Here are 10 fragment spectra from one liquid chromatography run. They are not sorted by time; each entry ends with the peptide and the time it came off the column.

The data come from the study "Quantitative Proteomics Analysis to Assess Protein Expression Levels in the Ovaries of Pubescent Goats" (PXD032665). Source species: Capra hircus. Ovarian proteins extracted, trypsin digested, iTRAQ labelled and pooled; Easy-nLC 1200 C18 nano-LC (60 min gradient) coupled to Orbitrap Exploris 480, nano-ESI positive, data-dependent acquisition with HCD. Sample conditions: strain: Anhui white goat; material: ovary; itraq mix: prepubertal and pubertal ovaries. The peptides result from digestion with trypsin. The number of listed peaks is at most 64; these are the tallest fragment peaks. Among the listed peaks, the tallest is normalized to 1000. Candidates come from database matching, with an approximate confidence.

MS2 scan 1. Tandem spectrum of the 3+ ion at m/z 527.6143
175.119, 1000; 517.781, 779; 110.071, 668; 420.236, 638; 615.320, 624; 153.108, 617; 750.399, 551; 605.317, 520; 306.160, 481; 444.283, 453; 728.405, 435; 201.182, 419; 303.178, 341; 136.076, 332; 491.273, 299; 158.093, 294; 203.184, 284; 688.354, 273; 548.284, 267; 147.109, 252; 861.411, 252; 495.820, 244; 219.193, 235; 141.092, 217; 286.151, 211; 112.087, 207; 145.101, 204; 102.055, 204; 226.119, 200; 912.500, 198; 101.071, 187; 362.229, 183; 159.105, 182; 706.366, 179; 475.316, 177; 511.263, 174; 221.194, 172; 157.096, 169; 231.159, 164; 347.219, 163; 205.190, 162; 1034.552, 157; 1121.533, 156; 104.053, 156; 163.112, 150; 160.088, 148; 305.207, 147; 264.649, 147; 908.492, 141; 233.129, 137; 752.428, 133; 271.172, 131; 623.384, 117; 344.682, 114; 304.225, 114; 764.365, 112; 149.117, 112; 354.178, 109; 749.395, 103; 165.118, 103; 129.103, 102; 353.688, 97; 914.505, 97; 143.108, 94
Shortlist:
#1 [iTRAQ8plex]-N[Deamidated]ANTFISPQQR	confident, 99%
Annotation: immonium Q 101.071, immonium R-17 112.087, y1-17 158.093, y1 175.119, y4^2+ 264.649, y2-17 286.151, y2 303.178, internal-PQQ 354.178, b1 420.236, b2 491.273, y4-17 511.263, b3 605.317, y5 615.320, b4-18 688.354, b4 706.366, y6 728.405
Eluted at 31.7 min

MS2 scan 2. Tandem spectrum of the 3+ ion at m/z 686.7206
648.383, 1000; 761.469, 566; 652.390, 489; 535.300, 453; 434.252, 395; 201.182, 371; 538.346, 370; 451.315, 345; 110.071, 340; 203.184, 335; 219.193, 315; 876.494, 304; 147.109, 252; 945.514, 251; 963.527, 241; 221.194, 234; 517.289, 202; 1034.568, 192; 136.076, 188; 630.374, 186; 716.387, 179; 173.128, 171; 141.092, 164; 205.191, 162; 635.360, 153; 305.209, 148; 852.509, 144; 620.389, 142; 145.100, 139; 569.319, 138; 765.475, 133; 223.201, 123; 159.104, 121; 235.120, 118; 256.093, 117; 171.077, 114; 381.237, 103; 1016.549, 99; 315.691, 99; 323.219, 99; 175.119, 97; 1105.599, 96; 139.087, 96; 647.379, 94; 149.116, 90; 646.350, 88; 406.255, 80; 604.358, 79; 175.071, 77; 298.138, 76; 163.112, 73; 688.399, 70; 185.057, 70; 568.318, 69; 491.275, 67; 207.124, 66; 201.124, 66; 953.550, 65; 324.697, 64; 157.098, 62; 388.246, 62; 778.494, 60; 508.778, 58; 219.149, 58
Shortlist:
#1 [iTRAQ8plex]-ETLLN[Deamidated]SAATSLNSK[iTRAQ8plex]	confident, 99%
Annotation: internal-SL-28 173.128, internal-SL 201.124, tag ion 305.209, a1 406.255, b1 434.252, y1 451.315, b2-18 517.289, b2 535.300, y2 538.346, a3 620.389, b3-18 630.374, y3-17 635.360, b3 648.383, y3 652.390, b4 761.469, y4 765.475, y5 852.509, b5 876.494, b6-18 945.514, y6 953.550, b6 963.527, b7-18 1016.549, b7 1034.568, b8 1105.599
Eluted at 39.1 min

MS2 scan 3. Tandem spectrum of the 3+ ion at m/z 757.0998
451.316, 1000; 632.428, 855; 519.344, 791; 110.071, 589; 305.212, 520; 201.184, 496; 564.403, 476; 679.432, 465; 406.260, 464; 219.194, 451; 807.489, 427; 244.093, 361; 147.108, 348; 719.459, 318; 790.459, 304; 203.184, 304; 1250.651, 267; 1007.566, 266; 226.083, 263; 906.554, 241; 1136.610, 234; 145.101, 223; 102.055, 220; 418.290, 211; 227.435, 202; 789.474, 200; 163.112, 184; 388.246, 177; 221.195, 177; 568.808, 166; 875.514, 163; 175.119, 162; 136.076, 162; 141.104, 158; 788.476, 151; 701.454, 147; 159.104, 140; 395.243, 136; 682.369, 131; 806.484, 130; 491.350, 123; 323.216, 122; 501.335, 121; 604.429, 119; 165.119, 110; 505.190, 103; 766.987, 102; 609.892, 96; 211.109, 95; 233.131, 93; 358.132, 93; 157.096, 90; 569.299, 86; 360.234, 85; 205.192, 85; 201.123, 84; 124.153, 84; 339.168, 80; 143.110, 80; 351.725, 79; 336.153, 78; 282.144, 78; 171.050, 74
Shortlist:
#1 [iTRAQ8plex]-TLISSSNENLVQN[Deamidated]LK[iTRAQ8plex]	confident, 99%
Annotation: immonium E 102.055, internal-IS 201.123, internal-NE-18 226.083, internal-NE 244.093, tag ion 305.212, b1 406.260, y1 451.316, a2 491.350, b2-18 501.335, b2 519.344, y2 564.403, a3 604.429, b3 632.428, y3 679.432, b4-18 701.454, b4 719.459, b5-18 788.476, y4-18 789.474, y4-17 790.459, b5 806.484, y4 807.489, b6-18 875.514, y5 906.554, b7 1007.566, b8 1136.610, b9 1250.651
Eluted at 46.2 min

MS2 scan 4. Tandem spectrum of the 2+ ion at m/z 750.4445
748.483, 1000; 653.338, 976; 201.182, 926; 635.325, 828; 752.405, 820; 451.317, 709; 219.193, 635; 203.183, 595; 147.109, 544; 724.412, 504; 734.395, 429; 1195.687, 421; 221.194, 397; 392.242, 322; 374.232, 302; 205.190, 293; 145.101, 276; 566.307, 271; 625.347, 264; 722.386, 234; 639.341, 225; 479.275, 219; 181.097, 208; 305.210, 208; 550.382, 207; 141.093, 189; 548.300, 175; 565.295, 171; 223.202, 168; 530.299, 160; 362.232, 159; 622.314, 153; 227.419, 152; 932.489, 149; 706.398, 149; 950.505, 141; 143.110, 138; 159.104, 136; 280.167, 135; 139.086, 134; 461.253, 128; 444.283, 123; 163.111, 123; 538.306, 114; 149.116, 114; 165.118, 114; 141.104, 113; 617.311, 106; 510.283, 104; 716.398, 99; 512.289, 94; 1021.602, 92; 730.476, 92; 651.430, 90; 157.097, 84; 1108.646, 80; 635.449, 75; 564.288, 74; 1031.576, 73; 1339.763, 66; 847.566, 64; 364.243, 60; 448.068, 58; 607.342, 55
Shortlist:
#1 [iTRAQ8plex]-SSSSVPTVK[iTRAQ8plex]	confident, 99%
Annotation: tag ion 305.210, a1 364.243, b1 392.242, y1 451.317, b2 479.275, a3 538.306, b3-18 548.300, y2 550.382, b3 566.307, a4 625.347, b4-18 635.325, y3 651.430, b4 653.338, a5 724.412, y4-18 730.476, b5-18 734.395, y4 748.483, b5 752.405, b7-18 932.489, b7 950.505, y7 1021.602, y8 1108.646
Eluted at 27.6 min

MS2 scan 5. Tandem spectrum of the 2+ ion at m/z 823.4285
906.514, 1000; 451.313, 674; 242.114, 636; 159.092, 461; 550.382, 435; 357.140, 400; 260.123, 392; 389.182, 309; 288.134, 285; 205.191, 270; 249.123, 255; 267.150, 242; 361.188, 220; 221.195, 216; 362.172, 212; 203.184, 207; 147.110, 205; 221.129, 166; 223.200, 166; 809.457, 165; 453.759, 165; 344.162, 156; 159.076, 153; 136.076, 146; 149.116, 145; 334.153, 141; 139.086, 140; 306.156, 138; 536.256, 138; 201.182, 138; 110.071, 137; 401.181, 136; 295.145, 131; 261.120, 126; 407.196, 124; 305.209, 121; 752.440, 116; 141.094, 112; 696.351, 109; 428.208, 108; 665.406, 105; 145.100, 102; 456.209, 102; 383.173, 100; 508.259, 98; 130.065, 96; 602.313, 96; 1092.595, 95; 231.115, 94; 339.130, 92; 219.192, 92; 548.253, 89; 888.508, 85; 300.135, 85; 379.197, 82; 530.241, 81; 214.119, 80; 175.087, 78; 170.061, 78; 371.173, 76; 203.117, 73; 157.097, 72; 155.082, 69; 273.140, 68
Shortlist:
#1 TGTFFWPGSDVK[iTRAQ8plex]	confident, 99%
Annotation: internal-PG 155.082, b2 159.076, immonium W 159.092, b3-18 242.114, internal-TF 249.123, b3 260.123, tag ion 305.209, internal-FW-28 306.156, internal-FW 334.153, internal-PGSD 357.140, a4 379.197, b4-18 389.182, b4 407.196, y1 451.313, y6^2+ 453.759, internal-PGSDV 456.209, b5-18 536.256, y2 550.382, y3 665.406, y4 752.440, y5 809.457, y6-18 888.508, y6 906.514, y7 1092.595
Eluted at 48.2 min

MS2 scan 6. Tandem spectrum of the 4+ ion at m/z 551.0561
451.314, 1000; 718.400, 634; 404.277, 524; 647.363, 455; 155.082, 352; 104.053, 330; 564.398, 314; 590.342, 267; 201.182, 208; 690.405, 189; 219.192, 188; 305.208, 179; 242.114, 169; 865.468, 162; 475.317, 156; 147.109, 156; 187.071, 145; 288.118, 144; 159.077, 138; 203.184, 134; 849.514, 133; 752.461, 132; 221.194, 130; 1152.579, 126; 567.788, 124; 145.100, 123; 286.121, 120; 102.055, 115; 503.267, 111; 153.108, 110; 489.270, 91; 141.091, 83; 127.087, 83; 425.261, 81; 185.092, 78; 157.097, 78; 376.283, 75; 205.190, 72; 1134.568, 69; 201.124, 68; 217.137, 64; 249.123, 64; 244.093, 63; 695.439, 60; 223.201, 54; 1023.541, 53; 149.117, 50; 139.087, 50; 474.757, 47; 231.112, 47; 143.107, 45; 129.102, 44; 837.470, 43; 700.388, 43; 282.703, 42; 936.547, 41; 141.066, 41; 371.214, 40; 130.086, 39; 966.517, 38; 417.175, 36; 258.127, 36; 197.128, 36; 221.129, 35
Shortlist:
#1 [iTRAQ8plex]-VAN[Deamidated]GAFTGEISPGMIK[iTRAQ8plex]	confident, 99%
Annotation: immonium E 102.055, immonium M 104.053, internal-PG-28 127.087, internal-TG-18 141.066, internal-PG 155.082, internal-SP-28 157.097, internal-TG 159.077, internal-SP 185.092, internal-AN[Deamidated] 187.071, internal-IS 201.124, internal-FT-28 221.129, internal-FT-18 231.112, internal-SPG 242.114, internal-AN[Deamidated]G 244.093, internal-FT 249.123, y2^2+ 282.703, internal-PGM 286.121, internal-TGE 288.118, tag ion 305.208, a1 376.283, b1 404.277, y5^2+ 425.261, y1 451.314, b2 475.317, y2 564.398, b3 590.342, b4 647.363, a5 690.405, y3 695.439, b5-18 700.388, b5 718.400, y4 752.461, a6 837.470, y5 849.514, b6 865.468, y6 936.547, b7 966.517, b8 1023.541, b9-18 1134.568, b9 1152.579
Eluted at 48.1 min

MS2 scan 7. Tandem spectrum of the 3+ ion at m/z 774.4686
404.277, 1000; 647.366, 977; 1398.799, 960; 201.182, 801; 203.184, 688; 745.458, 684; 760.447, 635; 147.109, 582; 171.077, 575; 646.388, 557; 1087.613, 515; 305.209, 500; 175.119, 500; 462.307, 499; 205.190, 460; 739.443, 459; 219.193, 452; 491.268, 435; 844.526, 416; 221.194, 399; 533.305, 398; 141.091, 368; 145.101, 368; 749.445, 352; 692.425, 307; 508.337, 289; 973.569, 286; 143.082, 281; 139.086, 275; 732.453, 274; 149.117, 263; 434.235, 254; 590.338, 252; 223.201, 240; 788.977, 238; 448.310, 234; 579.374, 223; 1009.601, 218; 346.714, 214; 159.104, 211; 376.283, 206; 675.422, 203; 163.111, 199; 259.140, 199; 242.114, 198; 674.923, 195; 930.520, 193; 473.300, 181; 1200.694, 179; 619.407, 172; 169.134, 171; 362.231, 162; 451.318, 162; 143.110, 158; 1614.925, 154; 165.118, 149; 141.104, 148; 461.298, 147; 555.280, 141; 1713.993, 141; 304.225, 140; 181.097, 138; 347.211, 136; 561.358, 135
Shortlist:
#1 [iTRAQ8plex]-VSK[iTRAQ8plex]PTLNEVVIVSATR	confident, 99%
Annotation: y1 175.119, y2-17 259.140, a1 376.283, b1 404.277, y4 434.235, b3^2+ 462.307, b2-18 473.300, y5 533.305, internal-PTLNE 555.280, b5^2+ 561.358, y6 646.388, b7^2+ 674.923, b7^2+ isotope 675.422, b8^2+ 739.443, y7 745.458, b9^2+ 788.977, y8 844.526, y9 973.569, y10 1087.613, y11 1200.694, y13 1398.799
Eluted at 43.8 min

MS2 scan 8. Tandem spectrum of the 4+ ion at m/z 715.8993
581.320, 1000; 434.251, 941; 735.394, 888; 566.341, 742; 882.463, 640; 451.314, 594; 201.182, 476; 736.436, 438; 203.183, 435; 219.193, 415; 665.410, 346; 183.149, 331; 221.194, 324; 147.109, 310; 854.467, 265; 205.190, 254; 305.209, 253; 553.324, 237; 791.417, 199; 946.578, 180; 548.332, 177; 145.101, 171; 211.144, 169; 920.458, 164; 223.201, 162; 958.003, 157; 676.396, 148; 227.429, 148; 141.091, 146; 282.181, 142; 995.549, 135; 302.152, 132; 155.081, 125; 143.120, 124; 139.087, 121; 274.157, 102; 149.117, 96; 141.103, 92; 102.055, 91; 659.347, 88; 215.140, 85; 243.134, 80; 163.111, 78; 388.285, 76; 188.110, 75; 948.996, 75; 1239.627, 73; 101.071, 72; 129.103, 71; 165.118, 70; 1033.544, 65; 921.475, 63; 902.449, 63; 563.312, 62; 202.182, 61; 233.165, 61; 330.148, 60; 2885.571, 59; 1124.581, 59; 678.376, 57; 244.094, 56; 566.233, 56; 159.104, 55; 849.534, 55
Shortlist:
#1 [iTRAQ8plex]-EFPGFLEN[Deamidated]QK[iTRAQ8plex]DPLAVDK[iTRAQ8plex]	fairly confident, 95%
Annotation: immonium Q 101.071, immonium E 102.055, internal-PG 155.081, internal-PL-28 183.149, internal-PL 211.144, internal-LE-28 215.140, internal-LE 243.134, internal-PLA 282.181, tag ion 305.209, b1 434.251, y1 451.314, y2-18 548.332, a2 553.324, b2-18 563.312, y2 566.341, b2 581.320, y3 665.410, b3 678.376, b4 735.394, y4 736.436, internal-N[Deamidated]QK[iTRAQ8plex]D 791.417, y5 849.534, a5 854.467, b5 882.463, y6 946.578, b11-18^2+ 948.996, b11^2+ 958.003, b6 995.549, b7 1124.581, b8 1239.627
Eluted at 48.5 min

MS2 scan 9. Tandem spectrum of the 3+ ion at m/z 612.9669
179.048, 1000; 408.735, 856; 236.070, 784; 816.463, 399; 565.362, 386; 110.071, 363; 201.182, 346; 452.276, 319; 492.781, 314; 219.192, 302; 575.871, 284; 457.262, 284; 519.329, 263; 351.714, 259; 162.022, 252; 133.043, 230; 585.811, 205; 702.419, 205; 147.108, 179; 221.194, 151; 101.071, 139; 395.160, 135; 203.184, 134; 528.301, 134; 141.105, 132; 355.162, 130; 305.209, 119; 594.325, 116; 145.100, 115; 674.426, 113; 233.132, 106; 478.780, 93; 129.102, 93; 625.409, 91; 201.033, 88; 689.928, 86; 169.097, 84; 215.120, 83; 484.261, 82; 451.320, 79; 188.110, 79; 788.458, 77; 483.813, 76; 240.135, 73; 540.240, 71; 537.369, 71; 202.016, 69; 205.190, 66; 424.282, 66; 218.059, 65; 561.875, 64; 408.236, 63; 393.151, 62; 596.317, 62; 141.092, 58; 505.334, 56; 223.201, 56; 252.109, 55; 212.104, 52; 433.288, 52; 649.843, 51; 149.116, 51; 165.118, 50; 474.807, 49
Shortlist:
#1 [iTRAQ8plex]-FLHNPAADQGFVGC[Carbamidomethyl]	confident, 99%
Annotation: immonium Q 101.071, immonium H 110.071, immonium C(cam) 133.043, internal-PA 169.097, y1 179.048, internal-NP 212.104, y2-18 218.059, y2 236.070, internal-PAA 240.135, internal-HN 252.109, tag ion 305.209, b3^2+ 351.714, internal-PAAD 355.162, b4^2+ 408.735, a1 424.282, b1 452.276, b5^2+ 457.262, b6-17^2+ 484.261, b6^2+ 492.781, b7^2+ 528.301, a2 537.369, internal-PAADQG 540.240, b2 565.362, b8^2+ 585.811, b9^2+ 649.843, a3 674.426, b3 702.419, b4 816.463
Eluted at 44.6 min

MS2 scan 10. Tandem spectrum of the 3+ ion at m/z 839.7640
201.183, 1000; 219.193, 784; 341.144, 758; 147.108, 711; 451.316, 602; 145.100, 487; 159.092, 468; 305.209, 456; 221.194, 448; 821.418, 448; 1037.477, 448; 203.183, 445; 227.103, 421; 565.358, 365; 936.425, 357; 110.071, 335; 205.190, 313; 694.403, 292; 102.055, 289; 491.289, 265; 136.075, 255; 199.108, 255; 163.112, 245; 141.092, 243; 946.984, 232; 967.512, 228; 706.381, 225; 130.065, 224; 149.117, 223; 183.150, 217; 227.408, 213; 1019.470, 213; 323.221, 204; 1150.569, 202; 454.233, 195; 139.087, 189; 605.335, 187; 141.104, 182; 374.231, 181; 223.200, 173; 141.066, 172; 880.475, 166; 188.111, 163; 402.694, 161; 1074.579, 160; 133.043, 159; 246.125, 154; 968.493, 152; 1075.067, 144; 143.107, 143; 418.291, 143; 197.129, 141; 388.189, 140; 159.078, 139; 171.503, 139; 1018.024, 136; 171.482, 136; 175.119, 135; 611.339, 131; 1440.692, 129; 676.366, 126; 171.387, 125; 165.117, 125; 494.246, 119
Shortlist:
#1 [iTRAQ8plex]-WNTDN[Deamidated]TLGTEISWENK[iTRAQ8plex]	confident, 99%
Annotation: immonium E 102.055, immonium W 159.092, tag ion 305.209, y1 451.316, b1 491.289, y2 565.358, b2 605.335, y3 694.403, b3 706.381, b4 821.418, y4 880.475, b5 936.425, y5 967.512, b6-18 1019.470, b6 1037.477, b7 1150.569
Eluted at 47.7 min